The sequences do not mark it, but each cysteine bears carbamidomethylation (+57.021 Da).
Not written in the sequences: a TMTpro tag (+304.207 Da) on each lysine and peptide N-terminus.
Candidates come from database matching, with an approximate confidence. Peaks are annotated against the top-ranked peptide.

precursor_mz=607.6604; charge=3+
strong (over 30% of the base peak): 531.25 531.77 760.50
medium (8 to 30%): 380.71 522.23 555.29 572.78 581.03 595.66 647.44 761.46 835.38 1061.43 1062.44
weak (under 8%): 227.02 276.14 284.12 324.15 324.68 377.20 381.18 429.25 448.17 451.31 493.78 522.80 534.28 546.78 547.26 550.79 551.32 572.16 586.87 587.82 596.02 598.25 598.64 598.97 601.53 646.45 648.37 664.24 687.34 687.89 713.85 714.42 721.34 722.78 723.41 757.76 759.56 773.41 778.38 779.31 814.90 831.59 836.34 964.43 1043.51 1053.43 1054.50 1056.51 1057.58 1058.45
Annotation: 276.14 -> y_2 | 377.20 -> y_3 | 380.71 -> y_8-H2O++ or b_5++ | 448.17 -> y_4 | 522.23 -> b_8++ or y_11-H2O++ | 531.25 -> y_11++ | 550.79 -> b_9++ | 587.82 -> y_12++ | 647.44 -> b_4 | 648.37 -> b_4 iso1 | 687.34 -> b_12++ | 721.34 -> y_7 | 760.50 -> b_5 | 761.46 -> b_5 iso1 | 773.41 -> b_14++ | 778.38 -> y_8 | 779.31 -> y_8 iso1 | 835.38 -> y_9 | 836.34 -> y_9 iso1 | 964.43 -> y_10 | 1061.43 -> y_11 | 1062.44 -> y_11 iso1
Candidate peptides:
* ATVALPEGGGDTATTR 99%
Elemental formula: C70[13C]7H130N20[15N]2O28; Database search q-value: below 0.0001; Taxon: Streptomyces formicae; Neutral mass: 1819.959 Da

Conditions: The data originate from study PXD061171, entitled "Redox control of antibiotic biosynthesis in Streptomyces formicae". This sample is of Streptomyces formicae origin. The digestion used trypsin. Setup: Orbitrap Eclipse, CID. The fragment scans are low resolution (about ±0.5 m/z).